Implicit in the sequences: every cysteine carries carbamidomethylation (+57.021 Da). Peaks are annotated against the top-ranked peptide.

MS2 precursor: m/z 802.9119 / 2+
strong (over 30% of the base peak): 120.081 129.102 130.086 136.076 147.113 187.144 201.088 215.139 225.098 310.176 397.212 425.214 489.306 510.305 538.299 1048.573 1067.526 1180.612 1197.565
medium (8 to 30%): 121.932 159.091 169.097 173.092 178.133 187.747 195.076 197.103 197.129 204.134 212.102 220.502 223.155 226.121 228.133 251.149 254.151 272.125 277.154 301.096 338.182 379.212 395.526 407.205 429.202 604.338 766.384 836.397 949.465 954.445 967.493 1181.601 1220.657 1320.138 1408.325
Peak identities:
| m/z | ion |
|---|---|
| 147.113 | y1 |
| 310.176 | y2 |
| 397.212 | y3 |
| 954.445 | y8 |
| 1067.526 | y9 |
| 1180.612 | y10 |
| 425.214 | b4 |
| 538.299 | b5 |
| 129.102 | y1-H2O |
| 130.086 | y1-NH3 |
| 407.205 | b4-H2O |
| 510.305 | a5 |
| 338.182 | int SHI |
| 136.076 | imm Y |
Matches:
- ISSHIIDEALESYK: high, 90%
Modified residues: none | Formula: C71H113N17O25 | Intensity explained: 45% | Residues whose order the peaks leave open: I1-H4, D7-E11

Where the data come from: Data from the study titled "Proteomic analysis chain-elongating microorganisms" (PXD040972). A chain-elongating enrichment culture dominated by Clostridium kluyveri was grown in batch bioreactors with ethanol as the only substrate (or with added acetate or butyrate) to test whether the catabolic stoichiometry shifts, for example to direct ethanol-to-hexanoate conversion. Whole-cell shotgun proteomics compared biomass from the inoculum with samples taken at the start of later metabolic phases of the ethanol-only batch, each injected in technical replicate. The sample: organism: Clostridium kluyveri-dominated enrichment culture; material: cell pellet; medium: mineral medium. Digest: trypsin. Instrument = Q Exactive; fragmentation = HCD.